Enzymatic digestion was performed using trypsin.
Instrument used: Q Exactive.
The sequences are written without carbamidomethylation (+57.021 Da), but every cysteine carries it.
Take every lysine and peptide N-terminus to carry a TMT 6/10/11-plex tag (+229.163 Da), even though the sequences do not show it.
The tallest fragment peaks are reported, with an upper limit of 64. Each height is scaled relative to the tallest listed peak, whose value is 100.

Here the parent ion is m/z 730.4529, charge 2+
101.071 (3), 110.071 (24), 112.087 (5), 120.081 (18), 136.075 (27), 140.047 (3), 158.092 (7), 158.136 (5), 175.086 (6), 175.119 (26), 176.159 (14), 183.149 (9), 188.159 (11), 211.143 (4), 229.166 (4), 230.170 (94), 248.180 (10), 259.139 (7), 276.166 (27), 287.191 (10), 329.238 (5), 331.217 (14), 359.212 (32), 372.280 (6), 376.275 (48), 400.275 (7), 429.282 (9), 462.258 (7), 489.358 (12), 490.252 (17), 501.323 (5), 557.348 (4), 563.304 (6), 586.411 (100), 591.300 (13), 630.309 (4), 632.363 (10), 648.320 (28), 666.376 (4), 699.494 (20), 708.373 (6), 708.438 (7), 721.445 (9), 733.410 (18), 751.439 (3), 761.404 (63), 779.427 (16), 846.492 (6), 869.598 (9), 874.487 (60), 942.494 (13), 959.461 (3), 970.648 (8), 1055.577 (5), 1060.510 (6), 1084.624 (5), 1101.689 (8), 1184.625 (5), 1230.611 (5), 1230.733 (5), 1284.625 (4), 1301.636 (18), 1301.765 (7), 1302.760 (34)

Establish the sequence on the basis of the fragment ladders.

The precursor, m/z 730.4529 with charge state 2+, has neutral mass 1458.891 Da.

The y ions, taken from the C-terminus, build up from water plus a proton (19.018):
y1 376.275: +357.257 = K(+229.16)
y2 489.358: +113.083 = L/I
y3 586.411: +97.053 = P
y4 699.494: +113.083 = L/I
y6 869.598: +170.104 = tentatively A + V, or G + L/I, order unknown
y7 970.648: +101.050 = T
y8 1101.689: +131.041 = M
Step from the last y ion to MH+: 358.21 = E with the terminal +229.16

Start at 1.007 (a proton) and follow the b series from the N-terminus:
b1 359.212: +358.205 = E with the terminal +229.16
b2 490.252: +131.040 = M
b3 591.300: +101.048 = T
b4 648.320: +57.020 = G
b5 761.404: +113.084 = L/I
b6 874.487: +113.083 = L/I
b8 1084.624: +210.137 = tentatively L/I + P, order unknown
Delta mass, final b ion to full peptide (MH+ minus water): 357.26 = K(+229.16)

EMTGLLPLK is the matched peptide, and its calculated mass is 1458.889 Da. Caveat: nothing in these steps tells L from I.

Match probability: 0.99
Peak labels: 586.411 (y3); 230.170 (intact tag); 761.404 (b5); 874.487 (b6); 376.275 (y1); 359.212 (b1); 648.320 (b4); 699.494 (y4); 733.410 (a5); 490.252 (b2); 331.217 (a1); 591.300 (b3); 489.358 (y2); 721.445 (p-H2O^2+); 869.598 (y6); 183.149 (internal LP-CO); 1101.689 (y8); 970.648 (y7); 462.258 (a2); 563.304 (a3); 846.492 (a6); 1084.624 (b8); 211.143 (internal LP); 630.309 (b4-H2O)